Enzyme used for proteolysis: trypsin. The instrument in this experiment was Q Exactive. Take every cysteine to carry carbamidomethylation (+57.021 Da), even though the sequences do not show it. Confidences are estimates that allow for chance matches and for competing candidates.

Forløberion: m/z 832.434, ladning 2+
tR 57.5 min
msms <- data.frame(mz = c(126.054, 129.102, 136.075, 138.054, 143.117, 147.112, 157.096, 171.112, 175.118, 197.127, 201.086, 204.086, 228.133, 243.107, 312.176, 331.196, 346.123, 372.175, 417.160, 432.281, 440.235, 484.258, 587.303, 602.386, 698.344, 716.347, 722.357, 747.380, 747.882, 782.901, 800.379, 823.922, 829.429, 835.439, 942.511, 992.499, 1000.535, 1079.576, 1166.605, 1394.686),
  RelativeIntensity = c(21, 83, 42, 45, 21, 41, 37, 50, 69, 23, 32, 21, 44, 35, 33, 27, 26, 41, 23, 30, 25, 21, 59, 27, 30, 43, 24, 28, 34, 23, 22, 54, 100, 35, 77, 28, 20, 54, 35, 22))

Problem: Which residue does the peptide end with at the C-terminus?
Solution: R (arginine).

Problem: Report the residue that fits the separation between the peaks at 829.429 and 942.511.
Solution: Observed 113.082, residue mass 113.084, matched to leucine or isoleucine (L/I).

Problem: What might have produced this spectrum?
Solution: VAVNNSHLLEFQHR
Certainty: 99%

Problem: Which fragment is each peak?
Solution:
143.117 a2
171.112 b2
175.118 y1
312.176 y2
440.235 y3
587.303 y4
716.347 y5
722.357 b7
747.380 y12++
747.882 y12++ M+1
782.901 y13++
823.922 prec-NH3++
829.429 y6
835.439 b8
942.511 y7
1079.576 y8
1166.605 y9
1394.686 y11

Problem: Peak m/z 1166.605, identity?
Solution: The ion y9 accounts for m/z 1166.605: the last 9 residues (SHLLEFQHR), charge 1+.